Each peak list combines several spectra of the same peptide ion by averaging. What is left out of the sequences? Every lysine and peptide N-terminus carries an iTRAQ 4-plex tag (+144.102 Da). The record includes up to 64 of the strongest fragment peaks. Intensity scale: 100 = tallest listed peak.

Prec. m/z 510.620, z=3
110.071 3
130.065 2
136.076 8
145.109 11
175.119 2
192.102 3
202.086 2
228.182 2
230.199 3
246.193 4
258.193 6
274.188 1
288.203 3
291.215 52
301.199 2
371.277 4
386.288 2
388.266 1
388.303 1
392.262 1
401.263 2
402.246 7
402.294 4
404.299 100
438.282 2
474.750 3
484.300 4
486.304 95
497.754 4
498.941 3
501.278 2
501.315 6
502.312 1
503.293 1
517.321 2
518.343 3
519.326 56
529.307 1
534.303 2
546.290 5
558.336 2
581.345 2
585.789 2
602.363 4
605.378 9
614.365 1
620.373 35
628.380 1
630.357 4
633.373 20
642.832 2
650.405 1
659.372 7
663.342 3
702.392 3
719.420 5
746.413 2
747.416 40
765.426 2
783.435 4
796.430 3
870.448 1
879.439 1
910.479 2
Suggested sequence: LIDFNYTDLK
Estimated confidence: 0.99
PTMs: only the fixed ones | Chemical formula: C66[13C]6H112N14[15N]2O20 | Matched intensity: 81% | Bond coverage: 9 of 9
Peak annotations:
404.299: y2
486.304: b3
519.326: y3
291.215: y1
747.416: b5
620.373: y4
633.373: b4
145.109: tag ion
605.378: a4
136.076: Y immonium
258.193: b1
501.315: y3-H2O
719.420: a5
371.277: b2
602.363: y4-H2O
783.435: y5
230.199: a1
910.479: b6
386.288: y2-H2O
765.426: y5-H2O
274.188: y1-NH3
502.312: y3-H2O isotope

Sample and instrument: The analysed material came from Plasmodium falciparum. Fragmentation mode: HCD.